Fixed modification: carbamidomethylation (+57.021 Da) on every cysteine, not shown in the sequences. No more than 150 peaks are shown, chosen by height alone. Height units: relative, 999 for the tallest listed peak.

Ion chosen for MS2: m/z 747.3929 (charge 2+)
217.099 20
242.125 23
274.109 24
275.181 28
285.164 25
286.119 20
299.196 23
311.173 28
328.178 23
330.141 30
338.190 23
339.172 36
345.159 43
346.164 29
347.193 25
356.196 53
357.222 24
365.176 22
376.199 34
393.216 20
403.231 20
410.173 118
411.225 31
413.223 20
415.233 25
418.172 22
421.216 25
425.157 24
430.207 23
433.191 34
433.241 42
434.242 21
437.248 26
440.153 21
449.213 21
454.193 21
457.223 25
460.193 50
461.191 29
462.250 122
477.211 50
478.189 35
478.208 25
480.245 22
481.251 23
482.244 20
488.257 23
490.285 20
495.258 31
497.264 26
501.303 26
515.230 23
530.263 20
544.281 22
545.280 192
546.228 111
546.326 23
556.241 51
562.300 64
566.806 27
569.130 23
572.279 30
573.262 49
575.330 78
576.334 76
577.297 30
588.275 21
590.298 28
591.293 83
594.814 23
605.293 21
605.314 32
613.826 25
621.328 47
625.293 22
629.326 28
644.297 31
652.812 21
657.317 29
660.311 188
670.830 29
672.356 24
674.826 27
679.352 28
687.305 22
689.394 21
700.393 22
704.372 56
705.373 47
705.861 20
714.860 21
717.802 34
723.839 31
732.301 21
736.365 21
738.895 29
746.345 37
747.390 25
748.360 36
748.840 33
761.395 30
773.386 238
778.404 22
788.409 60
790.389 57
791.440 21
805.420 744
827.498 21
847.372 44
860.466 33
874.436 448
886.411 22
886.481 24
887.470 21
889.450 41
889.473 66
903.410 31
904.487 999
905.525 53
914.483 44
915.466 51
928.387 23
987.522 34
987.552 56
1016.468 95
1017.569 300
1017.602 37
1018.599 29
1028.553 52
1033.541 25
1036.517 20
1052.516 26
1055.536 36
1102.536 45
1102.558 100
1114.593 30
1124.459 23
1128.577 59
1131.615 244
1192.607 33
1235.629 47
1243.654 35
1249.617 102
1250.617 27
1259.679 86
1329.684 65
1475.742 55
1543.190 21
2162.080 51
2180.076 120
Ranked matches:
* FSQNIVTEIWTR - confident, 99%
Formula: C68H104N18O20
Theoretical neutral mass: 1492.7674 Da
Precursor error: +2.6 ppm
Matched intensity: 41%
From protein: Uncharacterized protein (A0A8C9XQK7)
Neutral mass: 1492.771 Da
Identified fragments: 217.099 -> b2-H2O | 330.141 -> internal SQN | 345.159 -> b3-H2O | 356.196 -> internal QNI | 449.213 -> a4 | 462.250 -> y3 | 477.211 -> b4 | 530.263 -> internal TEIW | 562.300 -> a5 | 572.279 -> b5-H2O | 573.262 -> b5-NH3 | 575.330 -> y4 | 590.298 -> b5 | 621.328 -> y10-H2O++ | 704.372 -> y5 | 705.373 -> y5 isotope | 747.390 -> p++ | 773.386 -> b7-NH3 | 805.420 -> y6 | 886.481 -> y7-H2O | 887.470 -> y7-NH3 | 904.487 -> y7 | 1017.569 -> y8 | 1114.593 -> y9-NH3 | 1131.615 -> y9 | 1259.679 -> y10 | 1329.684 -> y11-NH3

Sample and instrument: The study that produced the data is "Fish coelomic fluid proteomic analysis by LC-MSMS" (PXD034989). Digested with trypsin. Spectra from timsTOF Pro.